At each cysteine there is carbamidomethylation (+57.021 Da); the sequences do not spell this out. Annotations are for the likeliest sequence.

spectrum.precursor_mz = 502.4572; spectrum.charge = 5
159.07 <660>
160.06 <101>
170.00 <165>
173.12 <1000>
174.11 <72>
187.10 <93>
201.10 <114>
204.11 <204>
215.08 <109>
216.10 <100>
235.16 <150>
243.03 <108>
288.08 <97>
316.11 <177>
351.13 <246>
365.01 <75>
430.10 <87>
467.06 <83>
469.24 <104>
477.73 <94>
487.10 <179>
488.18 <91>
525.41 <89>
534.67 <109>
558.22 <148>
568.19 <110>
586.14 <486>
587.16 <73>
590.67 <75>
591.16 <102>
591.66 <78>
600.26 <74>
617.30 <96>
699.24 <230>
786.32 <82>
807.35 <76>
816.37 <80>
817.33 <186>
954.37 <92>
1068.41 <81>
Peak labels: 159.07 [immonium W]; 173.12 [a2]; 187.10 [y2-NH3]; 201.10 [b2]; 204.11 [y2]; 351.13 [y3]; 477.73 [y8^2+]; 591.66 [y10^2+]; 600.26 [y5-NH3]; 617.30 [y5]; 786.32 [b8]; 817.33 [y7]; 954.37 [y8]; 1068.41 [y9]
Interpretation: TVGGKEDVIWELLNHAQ[Deamidated]EHFGK (confidence 65%) / TVGGKEDVIWELLN[Deamidated]HAQEHFGK (confidence 20%)
Too few site-determining ions to place the modification firmly.
Observed mass: 2507.250 Da

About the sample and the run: The proteins were cleaved with trypsin. Fragmentation used: HCD. Fragments were measured at unit resolution, so match them within 0.5 m/z.